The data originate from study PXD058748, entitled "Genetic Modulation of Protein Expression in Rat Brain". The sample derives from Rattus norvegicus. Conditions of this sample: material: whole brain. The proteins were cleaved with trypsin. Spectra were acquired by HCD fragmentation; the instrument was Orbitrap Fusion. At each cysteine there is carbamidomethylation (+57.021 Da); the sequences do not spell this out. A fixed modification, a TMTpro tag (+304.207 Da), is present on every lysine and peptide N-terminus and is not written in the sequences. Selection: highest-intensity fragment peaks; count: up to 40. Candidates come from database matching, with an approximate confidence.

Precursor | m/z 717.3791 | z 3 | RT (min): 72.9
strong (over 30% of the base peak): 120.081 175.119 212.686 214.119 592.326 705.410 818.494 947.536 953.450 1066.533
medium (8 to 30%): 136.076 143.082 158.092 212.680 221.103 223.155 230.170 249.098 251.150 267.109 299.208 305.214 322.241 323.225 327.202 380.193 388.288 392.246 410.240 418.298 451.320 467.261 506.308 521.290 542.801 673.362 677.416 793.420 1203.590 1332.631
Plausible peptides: {"SEAIIEHLCASEFALR": "near certain, 99%"}
Mods: only the fixed ones
Molecular formula: C88[13C]7H153N23[15N]2O29S
Calculated monoisotopic mass: 2149.1162 Da
Precursor error: -0.4 ppm
Explained intensity: 72%
Bond coverage: 11 of 15
Source protein: Secreted frizzled-related protein 1 (Sfrp1, Q9R168)
Protein positions: 60-75
Taxon: Rattus norvegicus
Precursor neutral mass: 2149.115 Da
Order taken from the database: A10-E12, F13-L15
Fragment ions: [(175.12, "y1 +R"), (506.31, "y4 +FAL"), (793.42, "y7 +ASE"), (953.45, "y8 +C"), (1066.53, "y9 +L"), (1203.59, "y10 +H"), (1332.63, "y11 +E"), (392.25, "b1 +S"), (521.29, "b2 +E"), (592.33, "b3 +A"), (705.41, "b4 +I"), (818.49, "b5 +I"), (947.54, "b6 +E"), (542.80, "b7 2+ +H"), (158.09, "y1-NH3"), (677.42, "a4"), (223.16, "internal-HL-CO"), (249.10, "internal-EH-H2O"), (251.15, "internal-HL"), (267.11, "internal-EH"), (380.19, "internal-IEH"), (120.08, "immonium F"), (305.21, "tag ion")]